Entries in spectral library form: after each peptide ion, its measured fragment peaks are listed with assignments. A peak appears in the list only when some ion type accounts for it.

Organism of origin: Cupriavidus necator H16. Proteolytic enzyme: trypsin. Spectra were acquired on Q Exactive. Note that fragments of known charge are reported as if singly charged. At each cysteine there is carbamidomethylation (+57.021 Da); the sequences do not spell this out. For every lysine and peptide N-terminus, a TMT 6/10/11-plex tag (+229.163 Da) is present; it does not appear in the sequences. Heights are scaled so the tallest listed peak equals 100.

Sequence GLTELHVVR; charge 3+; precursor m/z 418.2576
102.056	18	E immonium
110.072	100	H immonium
112.088	10	R-NH3 immonium
158.093	12	y1-NH3+
171.150	11	internal-VV-CO
175.120	66	y1+
199.145	6	internal-VV
209.141	14	internal-HV-CO
223.157	3	internal-LH-CO
230.172	53	intact tag
237.136	10	internal-HV
251.152	6	internal-LH
257.162	8	y2-NH3+
274.189	22	y2+
287.193	15	b1+
312.204	4	y5++
372.283	11	a2+
373.258	63	y3+
400.278	23	b2+
473.331	5	a3+
483.315	10	b3-H2O+
493.288	3	y4-NH3+
501.326	24	b3+
510.318	78	y4+
602.374	17	a4+
612.358	5	b4-H2O+
623.400	8	y5+
630.368	52	b4+
743.452	12	b5+
835.487	51	y7-H2O+
Assignment confidence: 99%

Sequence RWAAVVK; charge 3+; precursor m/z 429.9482
112.088	11	R-NH3 immonium
159.093	8	W immonium
193.641	5	b1++
230.172	98	intact tag
357.718	5	b4++
376.278	89	y1+
475.346	27	y2+
555.326	6	b2-NH3+
574.415	7	y3+
615.397	5	a3+
626.365	12	b3-NH3+
643.391	4	b3+
686.433	14	a4+
697.400	13	b4-NH3+
714.426	5	b4+
785.502	14	a5+
813.497	12	b5+
1287.840	100	parent+
Assignment confidence: 95%

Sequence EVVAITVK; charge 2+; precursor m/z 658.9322
102.056	2	E immonium
230.171	39	intact tag
270.179	2	internal-VVA
331.219	9	a1+
359.214	26	b1+
372.246	4	y5-NH3++
376.277	23	y1+
458.283	20	b2+
475.346	8	y2+
529.356	3	a3+
557.351	17	b3+
576.394	15	y3+
628.388	20	b4+
689.477	8	y4+
713.476	1	a5+
741.472	8	b5+
760.514	12	y5+
824.510	4	b6-H2O+
842.520	6	b6+
859.585	8	y6+
923.577	3	b7-H2O+
941.588	1	b7+
958.655	5	y7+
1316.861	100	parent+
Assignment confidence: 99%

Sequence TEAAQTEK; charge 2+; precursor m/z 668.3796
230.171	31	intact tag
303.225	4	a1+
331.220	6	b1+
376.278	13	y1+
432.267	4	a2+
460.262	12	b2+
503.305	2	a3+
505.320	4	y2+
531.299	9	b3+
574.342	1	a4+
588.356	1	y3-H2O+
602.337	8	b4+
606.367	5	y3+
702.398	2	a5+
730.395	7	b5+
734.426	5	y4+
805.464	6	y5+
831.442	3	b6+
876.500	6	y6+
960.487	4	b7+
1005.543	4	y7+
1335.756	100	parent+
Assignment confidence: 99%

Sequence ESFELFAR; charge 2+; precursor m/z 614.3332
102.056	3	E immonium
112.088	4	R-NH3 immonium
120.082	25	F immonium
157.109	1	y1-H2O+
158.093	7	y1-NH3+
175.120	27	y1+
229.131	5	y2-NH3+
230.171	23	intact tag
246.157	2	y2+
331.219	4	a1+
359.215	6	b1+
364.152	2	internal-SFE
376.201	3	y3-NH3+
393.226	2	y3+
446.247	3	b2+
506.310	6	y4+
565.321	1	a3+
593.315	4	b3+
635.352	1	y5+
694.362	3	a4+
722.357	19	b4+
782.421	2	y6+
807.447	2	a5+
835.441	13	b5+
869.449	6	y7+
954.517	2	a6+
982.510	5	b6+
1053.547	1	b7+
1227.660	100	parent+
Assignment confidence: 99%